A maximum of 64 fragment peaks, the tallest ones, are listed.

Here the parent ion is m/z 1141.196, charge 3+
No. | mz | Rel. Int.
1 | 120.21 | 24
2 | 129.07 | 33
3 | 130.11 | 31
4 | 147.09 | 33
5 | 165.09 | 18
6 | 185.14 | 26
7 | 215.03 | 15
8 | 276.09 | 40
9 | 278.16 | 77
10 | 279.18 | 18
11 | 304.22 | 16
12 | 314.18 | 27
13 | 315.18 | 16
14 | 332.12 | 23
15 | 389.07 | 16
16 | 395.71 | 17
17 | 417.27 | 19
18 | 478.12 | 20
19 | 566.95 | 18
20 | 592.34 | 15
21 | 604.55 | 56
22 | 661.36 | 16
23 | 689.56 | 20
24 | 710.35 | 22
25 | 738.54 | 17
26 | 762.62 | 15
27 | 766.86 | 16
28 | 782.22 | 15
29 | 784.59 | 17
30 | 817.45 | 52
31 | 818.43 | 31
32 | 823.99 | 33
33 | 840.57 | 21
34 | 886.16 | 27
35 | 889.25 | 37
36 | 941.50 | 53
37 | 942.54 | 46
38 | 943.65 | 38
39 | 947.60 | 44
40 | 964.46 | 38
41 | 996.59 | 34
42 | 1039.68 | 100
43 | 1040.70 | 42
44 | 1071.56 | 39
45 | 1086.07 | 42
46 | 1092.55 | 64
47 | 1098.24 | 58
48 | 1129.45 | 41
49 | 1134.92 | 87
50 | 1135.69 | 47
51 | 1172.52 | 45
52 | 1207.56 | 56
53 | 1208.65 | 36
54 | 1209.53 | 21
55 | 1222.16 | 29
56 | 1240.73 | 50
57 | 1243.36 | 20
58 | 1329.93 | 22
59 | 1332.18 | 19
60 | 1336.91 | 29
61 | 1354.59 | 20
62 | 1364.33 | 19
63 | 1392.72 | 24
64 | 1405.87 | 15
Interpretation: FRCPEALFQPSFLGMESCGIHETTFN[+0.9840]SIMK - 0.25
Observed mass: 3420.566 Da
Peak identities:
120.21: imm F
129.07: y(1)-H2O
147.09: y(1)
276.09: a(2)
278.16: y(2)
304.22: b(2)
566.95: y(15) 3+
784.59: b(21) 3+
817.45: b(7)
818.43: b(7) M+1
840.57: y(15)-H2O 2+
942.54: y(8)
964.46: b(8)
1071.56: y(9)
1092.55: b(9)
1208.65: y(10)
1209.53: y(10) M+1
1240.73: b(22) 2+

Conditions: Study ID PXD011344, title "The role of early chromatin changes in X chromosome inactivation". The material is from Mus musculus. Digest: trypsin. Fragmentation by HCD; spectra measured on Orbitrap Fusion. The fragment scans are low resolution (about ±0.5 m/z).